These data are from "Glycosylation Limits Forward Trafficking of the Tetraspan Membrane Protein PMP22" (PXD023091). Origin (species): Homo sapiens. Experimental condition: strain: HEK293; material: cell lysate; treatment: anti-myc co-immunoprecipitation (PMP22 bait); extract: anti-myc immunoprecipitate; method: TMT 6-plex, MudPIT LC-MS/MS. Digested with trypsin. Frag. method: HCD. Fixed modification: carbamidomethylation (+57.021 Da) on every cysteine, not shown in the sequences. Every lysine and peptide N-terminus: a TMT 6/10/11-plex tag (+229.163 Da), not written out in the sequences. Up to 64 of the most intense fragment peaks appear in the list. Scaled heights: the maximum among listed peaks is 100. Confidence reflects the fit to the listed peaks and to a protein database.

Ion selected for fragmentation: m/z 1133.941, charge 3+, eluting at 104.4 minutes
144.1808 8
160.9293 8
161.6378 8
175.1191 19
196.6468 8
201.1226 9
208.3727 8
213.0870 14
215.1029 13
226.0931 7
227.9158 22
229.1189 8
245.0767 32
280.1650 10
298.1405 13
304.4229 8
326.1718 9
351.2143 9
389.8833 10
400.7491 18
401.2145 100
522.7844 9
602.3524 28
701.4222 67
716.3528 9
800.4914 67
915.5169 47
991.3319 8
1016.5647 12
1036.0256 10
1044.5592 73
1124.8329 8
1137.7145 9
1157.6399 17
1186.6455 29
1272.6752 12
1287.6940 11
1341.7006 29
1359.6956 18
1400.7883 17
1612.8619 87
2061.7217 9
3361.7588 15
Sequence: MIQVVDEIDSITTLPDLTPLFISIDPER (confidence 0.99)
Modified residues: only the fixed ones; Formula: C150[13C]4H252N33[15N]O49S; Theoretical neutral mass: 3398.8098 Da; Intensity explained: 78%; Bonds covered: 15 of 27; Protein match: Protein SCO1 homolog, mitochondrial (SCO1, O75880); Observed mass: 3398.801 Da; Order not shown by the fragments: M1-Q3, I11-L14, P15-D16, P19-I22, S23-D25, P26-E27
Labelled peaks: y1 at 175.1191; internal-SI at 201.1226; internal-PD at 213.0870; internal-VD at 215.1029; internal-ID at 229.1189; internal-DE at 245.0767; internal-LPD at 326.1718; y3 at 401.2145; b3 at 602.3524; b4 at 701.4222; y6 at 716.3528; b5 at 800.4914; b6 at 915.5169; a7 at 1016.5647; b7 at 1044.5592; b8 at 1157.6399; y10 at 1186.6455; b9 at 1272.6752; y11 at 1287.6940; b10-H2O at 1341.7006; b10 at 1359.6956; y12 at 1400.7883; y14 at 1612.8619